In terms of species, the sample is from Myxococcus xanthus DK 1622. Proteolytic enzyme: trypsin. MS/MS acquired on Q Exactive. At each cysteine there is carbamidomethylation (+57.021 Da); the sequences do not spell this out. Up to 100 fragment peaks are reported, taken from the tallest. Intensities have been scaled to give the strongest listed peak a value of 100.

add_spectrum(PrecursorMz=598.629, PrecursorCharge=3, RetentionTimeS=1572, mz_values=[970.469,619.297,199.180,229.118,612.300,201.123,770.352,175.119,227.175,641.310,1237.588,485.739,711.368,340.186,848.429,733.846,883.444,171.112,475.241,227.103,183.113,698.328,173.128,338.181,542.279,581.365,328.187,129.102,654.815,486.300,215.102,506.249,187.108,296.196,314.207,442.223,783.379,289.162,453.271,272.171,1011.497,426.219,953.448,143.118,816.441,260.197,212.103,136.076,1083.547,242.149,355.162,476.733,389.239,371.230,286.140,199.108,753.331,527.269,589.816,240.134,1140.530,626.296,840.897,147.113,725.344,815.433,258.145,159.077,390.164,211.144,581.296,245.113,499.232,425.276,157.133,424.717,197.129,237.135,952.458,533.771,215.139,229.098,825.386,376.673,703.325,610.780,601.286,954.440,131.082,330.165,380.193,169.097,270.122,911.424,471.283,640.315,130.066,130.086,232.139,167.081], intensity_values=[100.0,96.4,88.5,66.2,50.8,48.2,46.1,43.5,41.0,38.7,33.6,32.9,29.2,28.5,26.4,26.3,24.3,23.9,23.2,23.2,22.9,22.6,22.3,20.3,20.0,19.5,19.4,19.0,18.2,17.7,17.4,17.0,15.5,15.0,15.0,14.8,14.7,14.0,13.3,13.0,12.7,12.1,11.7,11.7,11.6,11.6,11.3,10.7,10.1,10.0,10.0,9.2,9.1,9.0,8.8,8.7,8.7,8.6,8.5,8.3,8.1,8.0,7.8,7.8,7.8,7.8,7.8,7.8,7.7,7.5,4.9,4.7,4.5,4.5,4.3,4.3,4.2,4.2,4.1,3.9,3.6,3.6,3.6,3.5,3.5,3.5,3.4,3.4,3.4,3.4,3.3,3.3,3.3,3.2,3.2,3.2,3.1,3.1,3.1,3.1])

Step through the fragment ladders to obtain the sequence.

At charge 3+, a precursor m/z of 598.629 gives a neutral mass of 1792.865 Da.

y-ion series, C-terminus onward, starting at 19.018 (water plus a proton):
y1 175.119: +156.101 = R
y2 338.181: +163.062 = Y
y3 475.241: +137.060 = H
y4 612.300: +137.059 = H
y5 711.368: +99.068 = V
y6 848.429: +137.061 = H
y7 1011.497: +163.068 = Y
y8 1140.530: +129.033 = E
y9 1237.588: +97.058 = P
How far from the last y ion to MH+? 556.28 = a stretch of undetermined residues

Starting from a proton (1.007), the b series reads from the N-terminus:
b2 229.118: +228.111 = maybe D + L/I, or E + V, or M + P; order not shown
b3 328.187: +99.069 = V

Given the precursor mass, the b ion at 328.187 and the y ion at 1237.588 break bonds that are 229.10 apart: maybe Q + T; order not shown

Result: [228.111]V[229.10]PEYHVHHYR, incomplete where a mass is shown.

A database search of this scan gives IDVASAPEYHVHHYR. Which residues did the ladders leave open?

228.111 Da is ID, whose residues add up to 228.111.
229.10 Da is ASA, whose residues add up to 229.106.
Total: 1792.865 Da calculated, 1792.865 Da from the precursor.

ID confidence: 0.99
Annotation: 175.119 -> y1 | 338.181 -> y2 | 475.241 -> y3 | 612.300 -> y4 | 711.368 -> y5 | 848.429 -> y6 | 424.717 -> y6++ | 1011.497 -> y7 | 506.249 -> y7++ | 1140.530 -> y8 | 1237.588 -> y9 | 619.297 -> y9++ | 654.815 -> y10++ | 698.328 -> y11++ | 733.846 -> y12++ | 840.897 -> y14++ | 229.118 -> b2 | 328.187 -> b3 | 610.780 -> y9-NH3++ | 201.123 -> a2 | 240.134 -> internal VAS-H2O | 258.145 -> internal VAS | 286.140 -> internal DVA | 390.164 -> internal PEY | 626.296 -> internal PEYHV | 136.076 -> immonium Y